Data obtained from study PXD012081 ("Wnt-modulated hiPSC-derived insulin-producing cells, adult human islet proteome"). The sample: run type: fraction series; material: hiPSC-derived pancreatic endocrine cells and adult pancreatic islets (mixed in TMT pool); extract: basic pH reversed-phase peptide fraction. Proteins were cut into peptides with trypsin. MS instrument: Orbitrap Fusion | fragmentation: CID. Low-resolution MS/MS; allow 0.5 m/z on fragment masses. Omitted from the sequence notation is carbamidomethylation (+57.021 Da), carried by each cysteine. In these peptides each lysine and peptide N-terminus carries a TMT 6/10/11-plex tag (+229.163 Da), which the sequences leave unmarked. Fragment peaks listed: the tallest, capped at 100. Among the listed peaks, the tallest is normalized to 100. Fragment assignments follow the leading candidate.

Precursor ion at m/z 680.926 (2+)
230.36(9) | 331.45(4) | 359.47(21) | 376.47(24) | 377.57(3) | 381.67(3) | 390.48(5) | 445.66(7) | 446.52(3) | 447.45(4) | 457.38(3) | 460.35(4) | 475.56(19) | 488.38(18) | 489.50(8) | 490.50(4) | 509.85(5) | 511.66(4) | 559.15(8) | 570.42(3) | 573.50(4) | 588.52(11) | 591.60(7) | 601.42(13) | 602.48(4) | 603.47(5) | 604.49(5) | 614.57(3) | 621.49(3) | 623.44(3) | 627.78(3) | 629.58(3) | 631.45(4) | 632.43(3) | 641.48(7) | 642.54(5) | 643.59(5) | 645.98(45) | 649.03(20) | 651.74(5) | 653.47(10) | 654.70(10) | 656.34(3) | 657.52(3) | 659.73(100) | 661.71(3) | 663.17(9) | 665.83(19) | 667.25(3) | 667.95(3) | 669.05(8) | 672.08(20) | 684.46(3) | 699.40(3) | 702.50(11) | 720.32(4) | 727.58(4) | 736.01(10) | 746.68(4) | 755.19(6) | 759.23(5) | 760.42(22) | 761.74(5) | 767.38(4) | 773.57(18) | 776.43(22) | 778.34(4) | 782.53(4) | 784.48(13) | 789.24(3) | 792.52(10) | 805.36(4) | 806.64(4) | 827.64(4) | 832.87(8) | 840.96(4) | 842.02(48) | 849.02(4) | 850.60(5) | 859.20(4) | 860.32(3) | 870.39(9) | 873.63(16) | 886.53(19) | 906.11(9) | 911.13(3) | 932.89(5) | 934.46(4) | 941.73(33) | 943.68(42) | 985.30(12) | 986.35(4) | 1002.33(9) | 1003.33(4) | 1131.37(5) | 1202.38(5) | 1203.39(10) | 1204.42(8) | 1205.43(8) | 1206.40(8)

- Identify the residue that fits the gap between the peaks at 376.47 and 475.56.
  Subtraction gives 99.09, which matches the residue mass of valine (V) (99.07).

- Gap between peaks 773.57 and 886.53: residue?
  Gap of 112.96 observed, consistent with residue mass 113.08 for leucine or isoleucine (L/I).

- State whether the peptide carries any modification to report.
  Negative.

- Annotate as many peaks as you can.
  y1 +K: 376.47
y2 +V: 475.56
y3 +I: 588.52
y4 +A: 659.73
y5 +T: 760.42
y6 +I: 873.63
b2 +EE: 488.38
b3 +I: 601.42
b4 +T: 702.50
b5 +A: 773.57
b6 +I: 886.53
b4-H2O: 684.46
a1: 331.45
a2: 460.35
a3: 573.50
b1 or y1-NH3: 359.47
parent-H2O^2: 672.08
y1 isotope: 377.57
b2 isotope: 489.50
b3 isotope: 602.48

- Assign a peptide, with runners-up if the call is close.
  EEITAIVK
Est. probability: 99%
Alternatives: -